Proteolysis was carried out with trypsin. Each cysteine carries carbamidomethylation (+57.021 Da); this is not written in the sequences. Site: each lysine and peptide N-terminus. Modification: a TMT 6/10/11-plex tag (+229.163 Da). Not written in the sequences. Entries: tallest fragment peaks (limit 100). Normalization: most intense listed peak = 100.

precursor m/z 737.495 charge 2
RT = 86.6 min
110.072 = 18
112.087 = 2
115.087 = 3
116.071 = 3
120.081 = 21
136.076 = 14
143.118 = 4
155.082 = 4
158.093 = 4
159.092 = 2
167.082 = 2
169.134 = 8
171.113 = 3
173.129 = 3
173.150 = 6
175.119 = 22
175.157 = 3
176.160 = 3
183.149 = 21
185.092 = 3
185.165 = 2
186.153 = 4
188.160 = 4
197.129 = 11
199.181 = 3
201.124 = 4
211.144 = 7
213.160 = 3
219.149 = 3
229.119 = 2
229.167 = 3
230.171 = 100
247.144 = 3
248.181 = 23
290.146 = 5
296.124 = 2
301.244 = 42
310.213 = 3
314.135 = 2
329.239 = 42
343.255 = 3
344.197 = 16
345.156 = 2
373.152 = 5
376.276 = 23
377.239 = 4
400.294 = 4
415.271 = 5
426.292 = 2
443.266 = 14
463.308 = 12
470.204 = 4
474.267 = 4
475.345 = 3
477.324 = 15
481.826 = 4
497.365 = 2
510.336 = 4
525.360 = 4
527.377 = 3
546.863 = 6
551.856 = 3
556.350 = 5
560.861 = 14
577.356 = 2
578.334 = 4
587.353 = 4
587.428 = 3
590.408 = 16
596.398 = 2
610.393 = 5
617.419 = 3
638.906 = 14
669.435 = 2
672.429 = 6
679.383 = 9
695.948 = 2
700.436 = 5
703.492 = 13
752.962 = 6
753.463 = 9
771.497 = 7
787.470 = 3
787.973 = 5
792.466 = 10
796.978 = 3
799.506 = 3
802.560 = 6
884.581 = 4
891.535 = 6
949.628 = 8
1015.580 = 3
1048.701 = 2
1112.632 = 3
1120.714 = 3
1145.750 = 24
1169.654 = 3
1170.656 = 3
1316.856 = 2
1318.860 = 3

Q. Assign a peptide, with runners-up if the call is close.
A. VPVFVILTK (confidence 99%)

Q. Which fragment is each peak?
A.
ion	m/z
intact tag	230.171
a1	301.244
b1	329.239
y8	1145.750
y1	376.276
immonium F	120.081
y3	590.408
int. PVF	344.197
y2	477.324
int. PVFV	443.266
y4	703.492
y6	949.628
b5	771.497
y5	802.560
b4	672.429
int. PVFVI	556.350
b3	525.360
b6	884.581
b2	426.292
int. PVFVIL	669.435
a3	497.365
y7	1048.701

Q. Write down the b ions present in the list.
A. b1, b2, b3, b4, b5 and b6.

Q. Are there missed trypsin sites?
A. No.

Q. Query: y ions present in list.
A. y1, y2, y3, y4, y5, y6, y7 and y8.

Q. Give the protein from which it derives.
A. Tic22-like (Synpcc7942_1862, Q31M27), residues 44 to 52; the same sequence is also encoded elsewhere (other genes: 1).